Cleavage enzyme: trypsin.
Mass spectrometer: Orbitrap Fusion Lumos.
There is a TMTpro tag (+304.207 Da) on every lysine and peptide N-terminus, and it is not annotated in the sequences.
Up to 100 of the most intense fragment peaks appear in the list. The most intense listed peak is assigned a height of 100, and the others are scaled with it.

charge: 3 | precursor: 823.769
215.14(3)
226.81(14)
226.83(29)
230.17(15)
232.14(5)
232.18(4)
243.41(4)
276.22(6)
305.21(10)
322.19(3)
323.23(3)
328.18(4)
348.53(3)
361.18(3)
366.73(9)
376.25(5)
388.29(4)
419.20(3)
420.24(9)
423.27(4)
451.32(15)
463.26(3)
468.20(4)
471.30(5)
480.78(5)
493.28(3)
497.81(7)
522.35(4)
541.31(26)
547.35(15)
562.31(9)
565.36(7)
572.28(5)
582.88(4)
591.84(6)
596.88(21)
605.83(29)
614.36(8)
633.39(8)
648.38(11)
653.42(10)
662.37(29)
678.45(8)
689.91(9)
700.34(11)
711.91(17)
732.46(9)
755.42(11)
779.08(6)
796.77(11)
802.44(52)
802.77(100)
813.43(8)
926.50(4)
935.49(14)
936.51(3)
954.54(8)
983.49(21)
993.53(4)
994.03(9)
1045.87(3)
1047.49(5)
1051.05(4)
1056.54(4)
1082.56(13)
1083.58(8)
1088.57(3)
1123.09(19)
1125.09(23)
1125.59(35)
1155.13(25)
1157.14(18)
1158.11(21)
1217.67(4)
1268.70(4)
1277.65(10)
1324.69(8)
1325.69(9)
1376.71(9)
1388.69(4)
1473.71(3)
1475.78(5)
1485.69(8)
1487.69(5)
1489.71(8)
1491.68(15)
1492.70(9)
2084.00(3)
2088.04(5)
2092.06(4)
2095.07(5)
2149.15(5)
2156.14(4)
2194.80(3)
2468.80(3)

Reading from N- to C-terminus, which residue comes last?
R = arginine.

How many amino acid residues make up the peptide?
Length: 16 residues.

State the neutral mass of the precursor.
Neutral mass = 3 × (m/z − 1.00728) = 2468.285 Da.

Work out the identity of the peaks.
305.21: tag ion
322.19: y2
420.24: b1
541.31: b4(2+)
572.28: y4
605.83: b5(2+)
662.37: b6(2+)
700.34: y6
711.91: b7(2+)
755.42: b8(2+)
802.44: prec-64(3+)
802.77: prec-64(3+) M+1
813.43: y7
983.49: y9-64
1047.49: y9
1082.56: y10-64
1324.69: y12-64
1325.69: y12-64 M+1
1388.69: y12

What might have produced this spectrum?
DKNDEIVSM(ox)LGASYFR
Posterior probability: 0.99
Apparently also in the isolation window: AADKVVIGGDQLVSFEGR (3+), giving y2 232.14, y3 361.18, b3 562.31, y8 935.49, y12 1277.65, y13 1376.71, y14 1475.78